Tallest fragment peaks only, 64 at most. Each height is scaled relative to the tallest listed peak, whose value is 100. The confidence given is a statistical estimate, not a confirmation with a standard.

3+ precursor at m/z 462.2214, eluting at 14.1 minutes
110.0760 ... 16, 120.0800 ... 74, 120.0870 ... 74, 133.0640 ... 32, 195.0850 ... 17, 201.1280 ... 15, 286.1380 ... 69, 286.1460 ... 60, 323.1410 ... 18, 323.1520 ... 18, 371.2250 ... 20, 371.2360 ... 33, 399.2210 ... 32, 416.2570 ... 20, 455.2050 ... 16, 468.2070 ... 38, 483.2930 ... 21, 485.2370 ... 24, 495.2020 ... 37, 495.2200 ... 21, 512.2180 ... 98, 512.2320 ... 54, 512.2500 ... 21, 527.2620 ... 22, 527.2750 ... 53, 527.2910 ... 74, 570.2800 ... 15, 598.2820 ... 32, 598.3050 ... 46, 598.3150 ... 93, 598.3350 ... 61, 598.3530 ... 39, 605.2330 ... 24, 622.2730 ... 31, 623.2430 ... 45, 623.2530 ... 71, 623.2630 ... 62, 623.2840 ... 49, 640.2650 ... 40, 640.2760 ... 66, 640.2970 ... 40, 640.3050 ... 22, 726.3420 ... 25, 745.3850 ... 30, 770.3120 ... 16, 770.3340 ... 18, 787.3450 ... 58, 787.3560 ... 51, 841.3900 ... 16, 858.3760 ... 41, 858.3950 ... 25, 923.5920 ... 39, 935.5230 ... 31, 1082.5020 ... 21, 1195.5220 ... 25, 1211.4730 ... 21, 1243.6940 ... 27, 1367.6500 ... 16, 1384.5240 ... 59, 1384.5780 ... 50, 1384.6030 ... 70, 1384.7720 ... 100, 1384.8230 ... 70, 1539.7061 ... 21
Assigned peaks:
  512.2180 y6
  640.2760 y7 +Q
  787.3450 y8 +F
  858.3760 y9 +A
  286.1380 b3 +IGD
  399.2210 b4 +L
  527.2750 b5 +Q
  598.3150 b6 +A
  745.3850 b7 +F
  623.2530 y7-NH3
  770.3120 y8-NH3
  1082.5020 y11-NH3
  371.2250 a4
  323.1410 internal-QGH
  120.0800 Imm-F
Possible identities:
1. IGDLQAFQGHGAGN, 99%
PTMs: none
Chemical formula: C59H89N19O20
Bond coverage: 6 of 13
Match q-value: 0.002
Protein's organism: Homo sapiens
Precursor neutral mass: 1383.642 Da
Residues whose order the peaks leave open: I1-D3, G9-N14

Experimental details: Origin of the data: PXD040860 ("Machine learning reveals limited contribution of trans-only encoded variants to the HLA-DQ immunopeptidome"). Material from Homo sapiens was analysed. Measurement was carried out with no protease digestion. Spectrometer: TripleTOF 5600.